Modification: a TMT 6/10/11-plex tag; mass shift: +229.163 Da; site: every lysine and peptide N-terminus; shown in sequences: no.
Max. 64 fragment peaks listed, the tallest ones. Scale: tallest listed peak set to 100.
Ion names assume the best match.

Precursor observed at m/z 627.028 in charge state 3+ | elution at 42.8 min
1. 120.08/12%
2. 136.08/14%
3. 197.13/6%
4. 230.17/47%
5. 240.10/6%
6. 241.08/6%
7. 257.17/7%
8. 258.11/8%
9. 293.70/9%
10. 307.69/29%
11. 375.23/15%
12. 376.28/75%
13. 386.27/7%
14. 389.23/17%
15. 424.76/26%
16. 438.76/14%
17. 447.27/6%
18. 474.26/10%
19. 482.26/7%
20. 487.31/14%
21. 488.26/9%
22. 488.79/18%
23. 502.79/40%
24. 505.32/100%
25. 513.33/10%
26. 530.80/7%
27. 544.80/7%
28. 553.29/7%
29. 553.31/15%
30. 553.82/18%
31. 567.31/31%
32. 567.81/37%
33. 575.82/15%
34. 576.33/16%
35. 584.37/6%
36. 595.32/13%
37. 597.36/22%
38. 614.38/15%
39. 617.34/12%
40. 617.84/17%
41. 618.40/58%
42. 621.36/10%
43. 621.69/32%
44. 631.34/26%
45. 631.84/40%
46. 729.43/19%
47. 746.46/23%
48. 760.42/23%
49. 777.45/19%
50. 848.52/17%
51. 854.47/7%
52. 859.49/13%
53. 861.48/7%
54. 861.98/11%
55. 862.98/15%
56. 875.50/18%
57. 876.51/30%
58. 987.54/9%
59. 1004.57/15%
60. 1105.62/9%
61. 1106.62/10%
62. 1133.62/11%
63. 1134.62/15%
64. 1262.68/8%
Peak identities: 136.08 is Imm-Y | 230.17 is cleaved tag | 240.10 is int. QE-H2O | 258.11 is int. QE | 307.69 is b3(2+) | 376.28 is y1 | 386.27 is b1 | 389.23 is b4(2+) | 438.76 is b5(2+) | 487.31 is y2-H2O | 502.79 is b6(2+) | 505.32 is y2 | 567.31 is b7(2+) | 567.81 is b7(2+) 13C | 597.36 is b3-NH3 | 614.38 is b3 | 618.40 is y3 | 621.36 is p-NH3(3+) | 631.34 is b8(2+) | 631.84 is b8(2+) 13C | 729.43 is y4-NH3 | 746.46 is y4 | 760.42 is b4-NH3 | 777.45 is b4 | 848.52 is a5 | 859.49 is b5-NH3 | 875.50 is y5 | 876.51 is b5 | 987.54 is b6-NH3 | 1004.57 is b6 | 1105.62 is a7 | 1106.62 is a7 13C | 1133.62 is b7 | 1134.62 is b7 13C
First choice: RVEYVQEQIEK (confidence 99%)
Mods: only the fixed ones
Calculated monoisotopic mass: 1878.0617 Da
Cleavages seen: 9 of 10
Protein match: Probable prefoldin subunit 5 (Pfdn5, Q9VCZ8)
Protein's organism: Drosophila melanogaster
Measured neutral mass: 1878.062 Da
Residues whose order the peaks leave open: V2-E3

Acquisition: This sample is of Drosophila melanogaster origin. Thoraces (50 per sample) homogenised in 8 M urea, LysC/trypsin digestion, TMT 10-plex labelling, pooled, basic pH reverse-phase fractionation, acidic pH C18 nanoLC-MS/MS on Orbitrap Fusion, data-dependent HCD. Conditions of this sample: run type: fraction series; strain: w1118; material: thorax (skeletal muscle), male; mixed conditions: age 1 week and 8 weeks; fraction: 12. The proteins had been digested by trypsin. The instrument was Orbitrap Fusion, and the fragmentation method was HCD.